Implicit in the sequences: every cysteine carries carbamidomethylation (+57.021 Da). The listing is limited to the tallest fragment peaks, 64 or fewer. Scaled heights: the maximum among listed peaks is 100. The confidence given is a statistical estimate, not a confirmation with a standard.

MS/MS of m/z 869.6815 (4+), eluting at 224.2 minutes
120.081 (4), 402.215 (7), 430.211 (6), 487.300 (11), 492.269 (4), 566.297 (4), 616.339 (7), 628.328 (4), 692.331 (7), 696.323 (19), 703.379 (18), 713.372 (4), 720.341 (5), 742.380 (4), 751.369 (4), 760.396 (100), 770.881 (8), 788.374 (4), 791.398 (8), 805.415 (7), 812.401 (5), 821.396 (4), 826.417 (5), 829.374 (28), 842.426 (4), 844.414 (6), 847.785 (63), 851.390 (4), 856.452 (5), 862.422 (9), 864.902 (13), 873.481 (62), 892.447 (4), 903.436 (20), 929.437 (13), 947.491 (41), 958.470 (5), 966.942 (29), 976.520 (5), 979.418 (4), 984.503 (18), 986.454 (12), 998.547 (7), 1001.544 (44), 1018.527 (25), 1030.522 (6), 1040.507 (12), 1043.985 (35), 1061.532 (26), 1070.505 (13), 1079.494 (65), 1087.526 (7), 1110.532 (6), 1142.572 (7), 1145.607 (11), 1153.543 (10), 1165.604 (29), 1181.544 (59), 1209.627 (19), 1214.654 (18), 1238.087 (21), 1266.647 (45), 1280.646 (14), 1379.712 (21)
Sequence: GPAGFPDTEESPSHLHGAALDAFGLQLGSEGLAAR
Probability correct: 90%
Competing matches: nothing close
Modified residues: none
Chemical formula: C152H231N43O51
Calculated mass: 3474.6804 Da
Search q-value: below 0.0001
Precursor neutral mass: 3474.697 Da
Identified fragments:
- 487.30: y5
- 616.34: y6
- 703.38: y7
- 760.40: y8
- 873.48: y9
- 1001.54: y10
- 430.21: b5
- 986.45: b20(2+)
- 1043.99: b21(2+)
- 696.32: b21(3+)
- 1079.49: b22(2+)
- 1181.54: b24(2+)
- 1238.09: b25(2+)
- 742.38: y8-H2O
- 856.45: y9-NH3
- 984.50: y10-NH3
- 492.27: y10-H2O(2+)
- 1070.51: b22-H2O(2+)
- 402.22: a5
- 120.08: imm(F)

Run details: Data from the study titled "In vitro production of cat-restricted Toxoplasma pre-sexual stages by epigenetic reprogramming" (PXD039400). Species in the dataset: Homo sapiens and Toxoplasma gondii RH. Recorded for this sample: strain: RH AP2XII-1 mAID / AP2XI-2 mAID; material: infected human foreskin fibroblast cells; genotype: AP2XII-1 and AP2XI-2 conditional double knockdown (auxin-inducible degron); treatment: indole-3-acetic acid (AP2 depletion); time: 48 h; medium: DMEM with 10% fetal bovine serum. Proteins were subjected to digestion with trypsin. Measured on Q Exactive HF.